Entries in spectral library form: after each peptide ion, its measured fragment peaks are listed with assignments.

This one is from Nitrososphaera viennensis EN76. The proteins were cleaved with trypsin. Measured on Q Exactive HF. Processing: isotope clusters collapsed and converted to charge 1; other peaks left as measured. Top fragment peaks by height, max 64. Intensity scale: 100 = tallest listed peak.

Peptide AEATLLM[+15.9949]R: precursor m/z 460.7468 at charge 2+
(70.066,6%)
(72.081,10%)
(74.060,3%) imm T
(84.045,4%) imm E-H2O
(84.081,10%)
(86.097,23%) imm L/I
(91.058,3%)
(100.087,3%)
(102.055,25%) imm E
(110.072,3%)
(120.081,4%)
(127.087,3%)
(129.102,15%)
(130.086,3%)
(136.075,2%)
(145.097,5%)
(147.113,4%)
(155.081,22%)
(157.133,6%)
(158.964,11%)
(167.055,4%)
(173.092,100%) a2
(175.119,14%) y1
(187.144,7%) internal-TL-CO
(201.087,92%) b2
(210.052,4%)
(210.064,3%)
(215.139,4%) internal-TL
(225.042,5%)
(239.095,6%)
(258.156,3%) y2-CH4SO
(268.164,3%)
(272.124,9%) b3
(274.665,4%) y4^2
(284.124,3%)
(300.060,6%)
(304.161,4%)
(322.154,11%) y2
(325.188,3%) y5^2
(343.885,2%)
(351.203,4%)
(351.701,6%) y6-H2O^2
(355.161,5%) b4-H2O
(371.239,12%) y3-CH4SO
(373.171,3%) b4
(376.899,2%)
(397.209,2%)
(435.238,29%) y3
(442.833,2%)
(478.962,3%)
(484.324,17%) y4-CH4SO
(548.321,21%) y4
(585.371,28%) y5-CH4SO
(629.382,3%)
(638.396,4%)
(649.369,29%) y5
(656.408,77%) y6-CH4SO
(679.340,4%)
(702.392,6%) y6-H2O
(720.407,52%) y6
(767.437,3%)
(791.313,2%)
(792.422,2%)
(811.311,3%)
Probability correct: 99%